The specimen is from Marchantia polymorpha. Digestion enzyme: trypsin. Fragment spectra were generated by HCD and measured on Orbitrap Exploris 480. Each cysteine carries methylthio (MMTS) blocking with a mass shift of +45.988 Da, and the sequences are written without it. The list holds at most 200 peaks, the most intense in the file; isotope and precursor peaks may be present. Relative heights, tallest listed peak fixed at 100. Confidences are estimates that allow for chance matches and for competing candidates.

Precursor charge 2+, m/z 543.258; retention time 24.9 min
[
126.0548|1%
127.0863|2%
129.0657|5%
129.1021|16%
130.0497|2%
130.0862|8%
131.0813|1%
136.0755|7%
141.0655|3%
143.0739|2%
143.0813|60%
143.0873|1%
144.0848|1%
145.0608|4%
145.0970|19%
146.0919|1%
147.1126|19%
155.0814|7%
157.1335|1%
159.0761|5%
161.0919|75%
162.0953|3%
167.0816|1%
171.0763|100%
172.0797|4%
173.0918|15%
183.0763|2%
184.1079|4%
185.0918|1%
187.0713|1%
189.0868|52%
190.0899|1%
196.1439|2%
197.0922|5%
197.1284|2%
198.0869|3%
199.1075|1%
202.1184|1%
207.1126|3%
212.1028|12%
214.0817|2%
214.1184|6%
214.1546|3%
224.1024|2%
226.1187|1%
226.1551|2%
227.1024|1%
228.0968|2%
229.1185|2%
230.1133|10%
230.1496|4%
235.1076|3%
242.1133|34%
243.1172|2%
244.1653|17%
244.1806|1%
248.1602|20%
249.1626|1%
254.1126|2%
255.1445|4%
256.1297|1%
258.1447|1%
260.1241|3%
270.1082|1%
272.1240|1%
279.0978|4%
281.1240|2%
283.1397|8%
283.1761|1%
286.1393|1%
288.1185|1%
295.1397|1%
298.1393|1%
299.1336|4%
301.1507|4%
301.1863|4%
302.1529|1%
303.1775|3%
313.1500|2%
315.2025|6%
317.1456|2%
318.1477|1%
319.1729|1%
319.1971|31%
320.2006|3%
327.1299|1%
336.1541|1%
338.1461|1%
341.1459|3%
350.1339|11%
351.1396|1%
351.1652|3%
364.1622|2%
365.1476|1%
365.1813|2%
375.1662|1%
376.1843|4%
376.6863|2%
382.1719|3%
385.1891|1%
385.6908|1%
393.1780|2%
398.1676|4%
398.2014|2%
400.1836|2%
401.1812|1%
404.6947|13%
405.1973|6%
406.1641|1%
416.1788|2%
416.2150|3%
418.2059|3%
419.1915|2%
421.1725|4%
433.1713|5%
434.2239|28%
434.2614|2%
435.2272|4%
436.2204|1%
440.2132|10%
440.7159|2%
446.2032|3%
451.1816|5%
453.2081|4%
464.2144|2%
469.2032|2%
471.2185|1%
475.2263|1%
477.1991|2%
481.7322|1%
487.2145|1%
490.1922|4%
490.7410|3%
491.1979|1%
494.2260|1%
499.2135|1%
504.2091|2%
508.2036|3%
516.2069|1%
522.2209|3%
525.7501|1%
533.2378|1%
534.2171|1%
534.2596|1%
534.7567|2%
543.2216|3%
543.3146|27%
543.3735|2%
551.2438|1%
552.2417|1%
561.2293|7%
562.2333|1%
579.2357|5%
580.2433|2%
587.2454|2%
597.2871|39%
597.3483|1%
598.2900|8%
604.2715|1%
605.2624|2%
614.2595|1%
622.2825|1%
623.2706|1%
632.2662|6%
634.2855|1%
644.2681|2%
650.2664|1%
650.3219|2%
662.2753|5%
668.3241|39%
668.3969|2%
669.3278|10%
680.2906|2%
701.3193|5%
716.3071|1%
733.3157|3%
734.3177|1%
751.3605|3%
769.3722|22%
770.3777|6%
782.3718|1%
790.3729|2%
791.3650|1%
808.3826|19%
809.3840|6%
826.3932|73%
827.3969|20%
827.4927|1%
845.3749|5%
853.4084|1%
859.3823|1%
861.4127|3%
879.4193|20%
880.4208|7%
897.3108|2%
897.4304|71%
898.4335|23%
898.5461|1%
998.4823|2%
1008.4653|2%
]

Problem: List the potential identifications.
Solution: STAGTAYDATK
Confidence: 0.99

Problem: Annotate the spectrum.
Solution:
* 129.0657 = int AG
* 129.1021 = y(1)-H2O
* 130.0862 = y(1)-NH3
* 131.0813 = int GT-CO
* 136.0755 = imm Y
* 141.0655 = int GT-H2O
* 145.0970 = int TA-CO
* 147.1126 = y(1)
* 155.0814 = int TA-H2O
* 159.0761 = int GT
* 161.0919 = a(2)
* 162.0953 = a(2) 13C
* 171.0763 = b(2)-H2O
* 172.0797 = b(2)-H2O 13C
* 173.0918 = int TA
* 187.0713 = int DA
* 189.0868 = b(2)
* 190.0899 = b(2) 13C
* 207.1126 = int AY-CO
* 212.1028 = int TAG-H2O
* 230.1133 = int TAG
* 230.1496 = y(2)-H2O
* 235.1076 = int AY
* 242.1133 = b(3)-H2O
* 243.1172 = b(3)-H2O 13C
* 248.1602 = y(2)
* 249.1626 = y(2) 13C
* 260.1241 = b(3)
* 270.1082 = int DAT-H2O
* 279.0978 = int YD
* 288.1185 = int DAT
* 299.1336 = b(4)-H2O
* 301.1507 = int AGTA
* 301.1863 = y(3)-H2O
* 302.1529 = int AGTA 13C
* 317.1456 = b(4)
* 319.1971 = y(3)
* 320.2006 = y(3) 13C
* 336.1541 = int TAY
* 350.1339 = int AYD
* 351.1396 = int AYD 13C
* 376.1843 = y(7)-H2O^2+
* 376.6863 = y(7)-H2O^2+ 13C
* 385.1891 = y(7)^2+
* 393.1780 = int GTAY
* 400.1836 = b(5)-H2O
* 404.6947 = y(8)-H2O^2+
* 405.1973 = y(8)-H2O^2+ 13C
* 416.2150 = y(4)-H2O
* 421.1725 = int AYDA
* 434.2239 = y(4)
* 435.2272 = y(4) 13C
* 440.2132 = y(9)-H2O^2+
* 440.7159 = y(9)-H2O^2+ 13C
* 451.1816 = int TAYD
* 471.2185 = b(6)-H2O
* 490.7410 = y(10)-H2O^2+
* 597.2871 = y(5)
* 598.2900 = y(5) 13C
* 634.2855 = b(7)-H2O
* 668.3241 = y(6)
* 669.3278 = y(6) 13C
* 751.3605 = y(7)-H2O
* 769.3722 = y(7)
* 770.3777 = y(7) 13C
* 808.3826 = y(8)-H2O
* 809.3840 = y(8)-H2O 13C
* 826.3932 = y(8)
* 827.3969 = y(8) 13C
* 879.4193 = y(9)-H2O
* 880.4208 = y(9)-H2O 13C
* 897.4304 = y(9)
* 898.4335 = y(9) 13C
* 998.4823 = y(10)

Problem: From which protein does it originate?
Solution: Rhodanese domain-containing protein (Mp_6g00590, A0AAF6BM43), residues 101 to 111; the same sequence is also encoded elsewhere (other genes: 1).

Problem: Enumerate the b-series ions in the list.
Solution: b2, b3 and b4.

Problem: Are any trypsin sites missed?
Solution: Missed sites: 0.